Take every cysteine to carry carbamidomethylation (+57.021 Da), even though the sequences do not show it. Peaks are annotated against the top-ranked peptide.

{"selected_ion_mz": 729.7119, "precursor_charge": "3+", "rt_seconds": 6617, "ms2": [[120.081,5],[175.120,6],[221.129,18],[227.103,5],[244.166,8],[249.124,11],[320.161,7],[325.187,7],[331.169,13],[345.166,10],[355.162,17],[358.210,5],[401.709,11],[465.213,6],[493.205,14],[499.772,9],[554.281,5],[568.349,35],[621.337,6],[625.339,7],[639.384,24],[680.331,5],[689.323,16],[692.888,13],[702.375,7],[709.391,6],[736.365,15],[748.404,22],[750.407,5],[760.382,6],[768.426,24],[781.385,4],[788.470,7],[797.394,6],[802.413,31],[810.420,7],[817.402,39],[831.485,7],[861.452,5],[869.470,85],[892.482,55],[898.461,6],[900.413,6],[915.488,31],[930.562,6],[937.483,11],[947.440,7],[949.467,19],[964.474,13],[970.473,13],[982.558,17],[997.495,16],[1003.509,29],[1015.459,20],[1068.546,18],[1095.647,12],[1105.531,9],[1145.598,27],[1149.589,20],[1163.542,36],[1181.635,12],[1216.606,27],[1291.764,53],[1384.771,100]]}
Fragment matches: 244.166 (y5^2); 930.562 (y9); 1384.771 (y13); 692.888 (y13^2); 249.124 (b2); 320.161 (b3); 900.413 (b8); 748.404 (y14-17^2); 861.452 (y16-17^2); 221.129 (a2); 120.081 (immonium F)
Assignment: TFAEPEQPDIEVKDTVAIGK
Conf.: 90%
Mods: none | Formula: C97H155N23O34 | Monoisotopic mass: 2186.1107 Da | Error: +1.5 ppm | Backbone bonds with an ion: 6 of 19 | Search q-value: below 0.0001 | Observed mass: 2186.114 Da
Likely co-fragmented peptide: FFCSVGEDELVR, 2+, precursor 729.34. Ions: 175.120 (y1); 760.382 (y6); 817.402 (y7); 1003.509 (y9); 1163.542 (y10)

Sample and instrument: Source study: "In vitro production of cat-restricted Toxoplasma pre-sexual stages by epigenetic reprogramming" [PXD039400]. Species listed for the study: Homo sapiens and Toxoplasma gondii RH. Experimental condition: strain: RH AP2XII-1 mAID / AP2XI-2 mAID; material: infected human foreskin fibroblast cells; genotype: AP2XII-1 and AP2XI-2 conditional double knockdown (auxin-inducible degron); treatment: indole-3-acetic acid (AP2 depletion); time: 48 h; medium: DMEM with 10% fetal bovine serum. Protease for the digest: trypsin. Spectra were acquired on Q Exactive HF.